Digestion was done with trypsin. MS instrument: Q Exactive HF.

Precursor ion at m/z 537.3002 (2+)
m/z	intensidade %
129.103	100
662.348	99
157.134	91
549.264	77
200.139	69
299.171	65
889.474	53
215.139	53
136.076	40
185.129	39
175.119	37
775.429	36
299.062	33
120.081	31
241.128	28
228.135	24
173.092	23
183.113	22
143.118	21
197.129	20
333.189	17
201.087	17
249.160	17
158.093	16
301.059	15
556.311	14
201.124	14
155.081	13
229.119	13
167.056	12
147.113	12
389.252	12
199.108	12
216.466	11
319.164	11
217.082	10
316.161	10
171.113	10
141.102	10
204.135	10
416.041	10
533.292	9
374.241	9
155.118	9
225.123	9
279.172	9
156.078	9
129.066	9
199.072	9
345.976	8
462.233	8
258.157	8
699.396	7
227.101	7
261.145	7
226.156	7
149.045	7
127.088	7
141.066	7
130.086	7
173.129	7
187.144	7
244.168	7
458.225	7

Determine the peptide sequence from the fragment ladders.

The precursor ion at m/z 537.3002 carries charge 2+, so its neutral mass is 1072.586 Da.

y series, C-terminal end first, starting from the mass of water plus a proton (19.018):
y1 175.119: +156.101 = R
y3 333.189: +158.070 = a mass that would fit A + S, or G + T
y4 462.233: +129.044 = E
y5 549.264: +87.031 = S
y6 662.348: +113.084 = L/I
y7 775.429: +113.081 = L/I
y8 889.474: +114.045 = N
Delta (MH+ - last y): 184.12 = a mass that would fit A + L/I

b ladder, starting at 1.007 for a proton, read from the N-terminus:
b2 185.129: +184.122 = a mass that would fit A + L/I
b3 299.171: +114.042 = N

Partial sequence: {184.122}NLLSE{158.070}R. Leu and Ile weigh the same, so both are written L.

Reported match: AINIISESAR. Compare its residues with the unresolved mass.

AI accounts for the 184.122 gap (calc. 184.121).
SA accounts for the 158.070 gap (calc. 158.069).
The whole peptide comes to 1072.588 Da, against 1072.586 measured.

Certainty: very high, 99%
Peak annotations: {"157.134": "a2", "158.093": "y1-NH3", "175.119": "y1", "185.129": "b2", "299.171": "b3", "316.161": "y3-NH3", "333.189": "y3", "462.233": "y4", "549.264": "y5", "662.348": "y6", "775.429": "y7", "889.474": "y8"}